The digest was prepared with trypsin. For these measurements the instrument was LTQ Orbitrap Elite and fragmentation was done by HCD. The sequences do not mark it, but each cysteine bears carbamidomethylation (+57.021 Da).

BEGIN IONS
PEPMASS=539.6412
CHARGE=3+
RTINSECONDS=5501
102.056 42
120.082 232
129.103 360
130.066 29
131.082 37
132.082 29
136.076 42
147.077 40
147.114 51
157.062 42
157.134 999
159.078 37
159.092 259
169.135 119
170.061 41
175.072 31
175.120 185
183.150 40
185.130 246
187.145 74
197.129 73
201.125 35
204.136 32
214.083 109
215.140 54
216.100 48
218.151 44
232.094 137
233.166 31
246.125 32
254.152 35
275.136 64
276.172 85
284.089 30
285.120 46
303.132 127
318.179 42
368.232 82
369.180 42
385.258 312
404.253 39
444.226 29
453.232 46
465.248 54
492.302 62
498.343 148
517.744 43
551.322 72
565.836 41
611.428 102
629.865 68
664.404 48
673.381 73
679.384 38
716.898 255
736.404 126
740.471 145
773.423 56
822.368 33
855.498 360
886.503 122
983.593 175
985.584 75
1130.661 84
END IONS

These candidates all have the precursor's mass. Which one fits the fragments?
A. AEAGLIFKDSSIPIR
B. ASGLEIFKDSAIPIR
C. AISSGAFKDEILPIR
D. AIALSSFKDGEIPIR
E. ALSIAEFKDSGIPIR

Candidate C. Matched fragment ions of the b and y series: 4 for A, 6 for B, 14 for C, 6 for D and 7 for E.

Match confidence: 0.99
Ion assignments:
- 102.056: imm. E
- 120.082: imm. F
- 147.077: SS-CO internal
- 157.062: SS-H2O internal
- 157.134: a2
- 175.072: SS internal
- 175.120: y1
- 185.130: b2
- 201.125: IS internal
- 214.083: SSG-H2O internal
- 216.100: SGA internal
- 232.094: SSG internal
- 254.152: b3-H2O
- 276.172: FK internal
- 303.132: SSGA internal
- 368.232: y3-NH3
- 385.258: y3
- 492.302: y8²⁺
- 498.343: y4
- 565.836: y9²⁺
- 611.428: y5
- 629.865: y11²⁺
- 673.381: y12²⁺
- 716.898: y13²⁺
- 740.471: y6
- 855.498: y7
- 983.593: y8
- 1130.661: y9